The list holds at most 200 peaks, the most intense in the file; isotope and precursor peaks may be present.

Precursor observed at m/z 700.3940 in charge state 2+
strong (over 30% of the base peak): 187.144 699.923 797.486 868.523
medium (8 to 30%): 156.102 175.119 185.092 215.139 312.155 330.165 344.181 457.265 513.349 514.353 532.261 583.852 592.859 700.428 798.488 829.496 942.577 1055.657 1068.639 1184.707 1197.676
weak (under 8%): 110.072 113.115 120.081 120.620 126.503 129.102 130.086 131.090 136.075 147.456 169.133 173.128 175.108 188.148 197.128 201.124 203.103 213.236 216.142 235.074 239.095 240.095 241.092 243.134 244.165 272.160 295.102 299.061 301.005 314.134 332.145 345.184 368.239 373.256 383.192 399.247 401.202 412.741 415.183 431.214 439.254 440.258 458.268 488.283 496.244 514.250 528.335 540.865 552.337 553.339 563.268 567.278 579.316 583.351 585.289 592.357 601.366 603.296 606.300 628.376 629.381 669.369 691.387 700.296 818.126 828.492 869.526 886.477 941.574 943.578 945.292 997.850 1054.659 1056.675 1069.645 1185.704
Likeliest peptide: TTEK(lac)APVIDVVR, probability 90%
PTMs: lactylation on K4
Formula: C61H106N16O21
Calculated monoisotopic mass: 1398.7718 Da
Explained intensity: 41%
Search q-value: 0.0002
Observed mass: 1398.773 Da
Residues whose order the peaks leave open: P6-V7
Peak annotations:
y7	797.486
y8	868.523
y9	1068.639
y1	175.119
y10	1197.676
y7 isotope	798.488
b2-18	185.092
internal EK(lac)	330.165
b4	532.261
internal EK(lac)-18	312.155
y3	373.256
b2	203.103
y7^2	399.247
a2	175.108
y5	601.366
y8 isotope	869.526
b5-18	585.289
internal K(lac)A	272.160
b3-18	314.134
internal EK(lac)A-18	383.192
internal EK(lac)A	401.202
internal TEK(lac)	431.214
b4-18	514.250
b5	603.296
internal PV	197.128
internal K(lac)A-28	244.165
y4	488.283
b3	332.145
precursor-18^2	691.387
internal PV-28	169.133
y9 isotope	1069.645
y5-18	583.351

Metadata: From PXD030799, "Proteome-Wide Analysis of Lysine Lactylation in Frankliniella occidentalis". Sample from Frankliniella sp. BIOUG14947-G11. The sample: material: whole insect; extract: anti-lactyllysine immunoaffinity enrichment. Enzyme: trypsin. Recorded with HCD fragmentation (instrument: Q Exactive HF).